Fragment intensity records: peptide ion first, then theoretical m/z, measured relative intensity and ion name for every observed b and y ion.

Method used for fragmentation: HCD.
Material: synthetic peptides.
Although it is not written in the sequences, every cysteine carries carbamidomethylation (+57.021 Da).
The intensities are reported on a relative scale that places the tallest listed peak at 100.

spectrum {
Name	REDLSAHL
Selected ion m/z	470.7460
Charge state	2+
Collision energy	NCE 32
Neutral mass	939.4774
269.161[22] y2
340.198[2] y3
401.178[11] b3
405.199[19] b7(2+)
427.230[1] y4
514.262[4] b4
540.314[2] y5
601.294[16] b5
672.331[100] b6
809.390[5] b7
}

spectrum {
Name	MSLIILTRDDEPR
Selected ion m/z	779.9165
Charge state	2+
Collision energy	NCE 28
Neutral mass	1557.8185
175.119[6] y1
272.172[100] y2
332.164[6] b3
401.214[40] y3
445.248[6] b4
516.241[22] y4
558.332[2] b5
631.268[4] y5
670.880[1] y11(2+)
671.416[1] b6
1001.501[2] y8
1043.592[23] b9
1114.585[2] y9
1158.619[48] b10
1287.661[80] b11
}

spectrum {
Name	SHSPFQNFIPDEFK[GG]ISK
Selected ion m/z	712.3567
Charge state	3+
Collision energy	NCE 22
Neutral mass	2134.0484
225.098[4] b2
234.145[1] y2
312.130[1] b3
347.229[1] y3
399.680[7] b7(2+)
473.214[36] b8(2+)
529.756[16] b9(2+)
539.282[52] y8(2+)
556.251[1] b5
595.824[5] y9(2+)
684.310[3] b6
736.435[2] y5
798.353[14] b7
865.478[2] y6
912.470[2] y14(2+)
945.421[37] b8
955.986[3] y15(2+)
980.505[2] y7
1058.505[21] b9
1077.557[100] y8
1190.642[4] y9
}

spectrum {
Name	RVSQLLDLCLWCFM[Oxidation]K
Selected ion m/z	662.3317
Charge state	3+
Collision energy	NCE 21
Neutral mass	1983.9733
147.113[17] y1
256.177[1] b2
292.679[3] b5(2+)
294.148[8] y2
349.221[10] b6(2+)
394.167[19] y5(2+)
406.735[26] b7(2+)
441.217[19] y3
450.709[16] y6(2+)
463.277[25] b8(2+)
471.267[12] b4
530.724[25] y7(2+)
543.292[24] b9(2+)
584.352[34] b5
587.266[16] y8(2+)
599.834[16] b10(2+)
601.247[53] y4
644.780[4] y9(2+)
692.874[16] b11(2+)
697.436[25] b6
772.889[6] b12(2+)
787.327[100] y5
812.462[71] b7
846.423[6] b13(2+)
900.411[49] y6
919.941[8] b14(2+)
925.547[37] b8
1060.441[48] y7
1085.577[28] b9
1173.525[8] y8
1198.661[21] b10
1288.552[12] y9
}

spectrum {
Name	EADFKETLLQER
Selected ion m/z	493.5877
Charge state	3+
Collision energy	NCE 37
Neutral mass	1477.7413
175.119[38] y1
273.156[1] y4(2+)
304.162[21] y2
316.114[1] b3
432.220[91] y3
508.790[4] y8(2+)
545.304[100] y4
658.388[18] y5
759.436[19] y6
888.479[28] y7
1016.573[4] y8
}

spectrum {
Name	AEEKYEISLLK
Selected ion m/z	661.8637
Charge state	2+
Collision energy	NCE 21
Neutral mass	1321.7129
147.113[16] y1
201.087[19] b2
260.197[7] y2
330.130[12] b3
458.225[5] b4
460.313[7] y4
497.303[3] y8(2+)
561.824[100] y9(2+)
573.397[6] y5
621.288[6] b5
702.440[15] y6
750.330[5] b6
863.415[4] b7
865.503[37] y7
993.598[7] y8
1063.531[13] b9
1122.641[14] y9
1176.615[14] b10
}

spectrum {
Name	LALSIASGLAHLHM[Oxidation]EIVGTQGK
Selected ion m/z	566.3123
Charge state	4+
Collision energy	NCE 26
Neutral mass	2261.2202
147.113[4] y1
185.128[64] b2
204.134[1] y2
298.213[9] b3
385.245[9] b4
489.750[2] y9(2+)
490.262[11] y5
536.284[2] y15(3+)
558.279[4] y10(2+)
565.294[11] y16(3+)
588.974[39] y17(3+)
614.821[2] y11(2+)
626.668[40] y18(3+)
655.679[60] y19(3+)
683.351[11] y12(2+)
693.374[70] y20(3+)
702.414[4] y7
717.053[22] y21(3+)
718.869[15] y13(2+)
775.411[7] y14(2+)
780.914[2] b15(2+)
803.922[31] y15(2+)
831.457[2] y8
847.438[68] y16(2+)
882.957[100] y17(2+)
939.499[17] y18(2+)
978.492[4] y9
983.015[24] y19(2+)
1115.551[2] y10
}

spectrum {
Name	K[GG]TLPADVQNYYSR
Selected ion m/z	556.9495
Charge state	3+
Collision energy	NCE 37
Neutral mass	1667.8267
175.119[21] y1
262.151[28] y2
277.668[3] b4(2+)
344.193[12] b2
370.701[2] b6(2+)
425.214[50] y3
457.277[85] b3
554.330[3] b4
588.278[50] y4
606.786[1] y10(2+)
625.367[12] b5
702.321[100] y5
740.394[63] b6
830.379[47] y6
839.462[9] b7
929.448[5] y7
967.521[1] b8
1044.474[4] y8
1115.512[3] y9
}

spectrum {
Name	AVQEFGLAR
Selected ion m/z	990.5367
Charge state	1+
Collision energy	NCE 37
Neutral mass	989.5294
171.113[28] b2
175.119[100] y1
246.156[16] y2
299.171[72] b3
416.262[16] y4
428.214[34] b4
563.330[76] y5
575.282[14] b5
632.304[20] b6
}

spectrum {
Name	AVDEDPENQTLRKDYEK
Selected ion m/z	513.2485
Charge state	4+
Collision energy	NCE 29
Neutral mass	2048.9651
147.113[3] y1
171.113[15] b2
286.140[3] b3
439.219[6] y3
476.267[2] y7(2+)
507.595[30] y12(3+)
526.790[5] y8(2+)
530.209[3] b5
545.937[8] y13(3+)
590.820[7] y9(2+)
627.294[6] y15(3+)
647.841[25] y10(2+)
712.362[10] y11(2+)
760.889[100] y12(2+)
818.402[40] y13(2+)
882.924[3] y14(2+)
887.916[4] b15(2+)
940.437[4] y15(2+)
}

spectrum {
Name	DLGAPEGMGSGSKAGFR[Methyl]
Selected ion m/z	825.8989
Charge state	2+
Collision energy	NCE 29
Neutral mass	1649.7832
189.135[3] y1
229.118[5] b2
286.140[28] b3
357.177[9] b4
393.224[1] y3
464.262[3] y4
534.766[8] y11(2+)
647.814[100] y13(2+)
679.389[1] y6
683.333[10] y14(2+)
711.843[17] y15(2+)
736.410[6] y7
768.385[14] y16(2+)
823.442[2] y8
880.464[14] y9
1011.504[3] y10
1068.526[11] y11
1197.568[4] y12
1294.621[43] y13
1422.679[2] y15
}

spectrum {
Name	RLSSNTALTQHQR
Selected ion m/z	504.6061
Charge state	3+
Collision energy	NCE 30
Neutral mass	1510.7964
175.119[17] y1
220.622[6] y3(2+)
279.653[3] b5(2+)
303.178[20] y2
330.177[20] b6(2+)
335.175[18] y5(2+)
365.696[13] b7(2+)
391.717[21] y6(2+)
422.238[4] b8(2+)
427.236[6] y7(2+)
440.236[39] y3
444.257[6] b4
472.762[11] b9(2+)
558.299[34] b5
568.295[41] y4
605.320[5] b11(2+)
621.813[2] y11(2+)
659.347[52] b6
669.343[100] y5
730.384[76] b7
782.427[61] y6
843.468[21] b8
853.464[16] y7
944.516[4] b9
1072.575[9] b10
}